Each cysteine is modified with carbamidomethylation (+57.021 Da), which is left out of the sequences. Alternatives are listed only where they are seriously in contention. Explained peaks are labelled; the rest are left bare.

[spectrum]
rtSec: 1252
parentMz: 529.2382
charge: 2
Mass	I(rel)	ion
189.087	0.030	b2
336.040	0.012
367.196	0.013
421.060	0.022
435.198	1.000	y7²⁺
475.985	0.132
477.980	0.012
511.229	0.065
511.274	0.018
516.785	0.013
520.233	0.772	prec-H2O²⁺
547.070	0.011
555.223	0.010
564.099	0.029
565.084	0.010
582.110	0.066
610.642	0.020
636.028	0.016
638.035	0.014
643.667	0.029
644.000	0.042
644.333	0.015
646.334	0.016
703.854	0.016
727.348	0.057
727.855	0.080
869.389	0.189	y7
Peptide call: STPM(ox)MEAFK
Estimated confidence: very low
Lower-ranked matches: STPMM(ox)EAFK (very low)
Same sequence; the site is what is uncertain.
Observed mass: 1056.462 Da

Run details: Source species: Staphylococcus aureus. Sample details: strain: USA300 JE2; material: cells; medium: tryptic soy agar with 100 mM MgCl2; time: 24 h growth; extract: streptavidin enrichment of probe-labelled proteins. The digestion used trypsin. Instrument: LTQ Orbitrap; fragmentation: CID.